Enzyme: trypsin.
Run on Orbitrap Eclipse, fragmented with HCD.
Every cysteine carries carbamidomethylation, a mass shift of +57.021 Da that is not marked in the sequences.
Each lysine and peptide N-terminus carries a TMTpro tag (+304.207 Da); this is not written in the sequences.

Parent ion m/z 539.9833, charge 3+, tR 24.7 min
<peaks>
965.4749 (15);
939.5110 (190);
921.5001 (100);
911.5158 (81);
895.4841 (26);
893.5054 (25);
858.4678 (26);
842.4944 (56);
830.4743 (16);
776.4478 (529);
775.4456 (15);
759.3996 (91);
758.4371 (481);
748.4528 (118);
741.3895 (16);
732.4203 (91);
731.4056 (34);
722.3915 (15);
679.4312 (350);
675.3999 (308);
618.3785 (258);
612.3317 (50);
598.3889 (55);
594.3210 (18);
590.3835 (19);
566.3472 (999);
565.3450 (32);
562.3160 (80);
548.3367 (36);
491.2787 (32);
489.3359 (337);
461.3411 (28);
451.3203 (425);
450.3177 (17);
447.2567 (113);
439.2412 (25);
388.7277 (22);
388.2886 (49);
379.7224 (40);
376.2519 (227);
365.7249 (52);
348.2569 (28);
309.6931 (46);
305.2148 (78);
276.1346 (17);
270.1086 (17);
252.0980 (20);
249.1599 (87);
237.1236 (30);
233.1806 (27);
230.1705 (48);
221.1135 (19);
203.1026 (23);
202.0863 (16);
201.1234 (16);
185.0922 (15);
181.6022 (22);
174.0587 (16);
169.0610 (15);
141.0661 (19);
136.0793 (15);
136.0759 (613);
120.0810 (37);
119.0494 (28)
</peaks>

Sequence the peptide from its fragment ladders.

From precursor m/z 539.9833 and charge 3+, the neutral mass comes to 1616.928 Da.

y fragments, read from the C-terminus, starting with one water and one proton (19.018):
y1 451.3203: +432.3025 = K(+304.21)
y2 566.3472: +115.0269 = D
y3 679.4312: +113.0840 = L/I
y4 842.4944: +163.0632 = Y
Difference between MH+ and the last y ion: 775.44 = a gap, not read here

b-ion ladder, read starting at the N-terminus, from a single proton (1.007):
b1 376.2519: +375.2446 = A with the terminal +304.21
b2 489.3359: +113.0840 = L/I
b3 618.3785: +129.0426 = E
b4 675.3999: +57.0214 = G
b5 776.4478: +101.0479 = T
b6 939.5110: +163.0632 = Y
Last b ion to MH+ minus water: 660.41 = a gap, not read here

The match is the peptide AIEGTYIDK. Its calculated mass is 1616.927 Da. These steps cannot tell L from I.

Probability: 99%
Ion assignments:
| m/z | ion |
|---|---|
| 451.3203 | y1 |
| 566.3472 | y2 |
| 679.4312 | y3 |
| 842.4944 | y4 |
| 376.2519 | b1 |
| 489.3359 | b2 |
| 618.3785 | b3 |
| 675.3999 | b4 |
| 776.4478 | b5 |
| 939.5110 | b6 |
| 548.3367 | y2-H2O |
| 758.4371 | b5-H2O |
| 921.5001 | b6-H2O |
| 348.2569 | a1 |
| 461.3411 | a2 |
| 590.3835 | a3 |
| 748.4528 | a5 |
| 911.5158 | a6 |
| 136.0759 | imm(Y) |
| 305.2148 | intact tag |